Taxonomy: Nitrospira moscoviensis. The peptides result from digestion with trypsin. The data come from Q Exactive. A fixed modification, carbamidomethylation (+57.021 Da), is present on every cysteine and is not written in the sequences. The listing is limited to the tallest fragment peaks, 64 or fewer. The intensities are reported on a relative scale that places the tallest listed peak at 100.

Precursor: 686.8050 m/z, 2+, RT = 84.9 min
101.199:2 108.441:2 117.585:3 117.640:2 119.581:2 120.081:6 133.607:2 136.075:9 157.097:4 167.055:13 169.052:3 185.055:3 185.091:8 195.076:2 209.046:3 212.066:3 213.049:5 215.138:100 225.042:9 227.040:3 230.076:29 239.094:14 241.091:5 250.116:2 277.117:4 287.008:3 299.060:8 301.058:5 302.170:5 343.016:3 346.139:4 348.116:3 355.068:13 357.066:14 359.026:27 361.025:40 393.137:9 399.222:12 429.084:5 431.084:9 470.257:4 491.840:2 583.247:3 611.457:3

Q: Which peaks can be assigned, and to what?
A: y2+ +PV = 215.14 | y3+ +S = 302.17 | y4+ +P = 399.22 | y5+ +A = 470.26 | b2+ +DN = 230.08 | b3+ +Y = 393.14 | b2-H2O+ = 212.07 | b2-NH3+ = 213.05 | internal PS-CO = 157.10 | internal PS = 185.09 | internal FE = 277.12 | immonium F = 120.08 | immonium Y = 136.08

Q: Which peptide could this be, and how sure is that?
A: {"DNYFEYAAPSPV": "high, 99%"}